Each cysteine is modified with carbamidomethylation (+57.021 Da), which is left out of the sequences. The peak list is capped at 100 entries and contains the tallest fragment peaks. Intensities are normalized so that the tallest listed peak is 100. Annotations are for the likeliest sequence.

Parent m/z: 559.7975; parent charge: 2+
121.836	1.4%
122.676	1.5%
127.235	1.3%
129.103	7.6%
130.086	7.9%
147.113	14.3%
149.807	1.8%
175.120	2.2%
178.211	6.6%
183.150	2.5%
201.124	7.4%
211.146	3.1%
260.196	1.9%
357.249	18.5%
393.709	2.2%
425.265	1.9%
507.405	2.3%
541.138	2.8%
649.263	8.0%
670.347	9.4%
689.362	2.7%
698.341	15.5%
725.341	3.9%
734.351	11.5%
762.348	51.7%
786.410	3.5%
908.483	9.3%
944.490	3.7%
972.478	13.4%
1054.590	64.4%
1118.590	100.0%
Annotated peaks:
129.103  y(1)-H2O
130.086  y(1)-NH3
147.113  y(1)
260.196  y(2)
357.249  y(3)
649.263  b(5)
734.351  a(6)
762.348  b(6)
908.483  b(8)-CH4SO
944.490  y(8)-H2O
972.478  b(8)
1118.590  precursor
Sequence: REM[+15.9949]ESLPLK
Certainty: very strong
Formula: C47H83N13O16S
Monoisotopic mass: 1117.5801 Da
Precursor error: +0.3 ppm
Explained intensity: 65%
Cleavages seen: 4 of 8
Precursor neutral mass: 1117.580 Da

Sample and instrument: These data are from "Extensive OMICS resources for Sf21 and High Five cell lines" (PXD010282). Organisms in this study: Spodoptera frugiperda and Trichoplusia ni. Conditions of this sample: strain: High Five; material: cells; extract: tryptic peptides, high pH reversed-phase prefractionated; method: MaxQuant Andromeda peak list, HCD FTMS. Proteins were proteolysed with trypsin. Peaks come from MaxQuant's processed lists, in which most multiply charged fragments are given as 1+.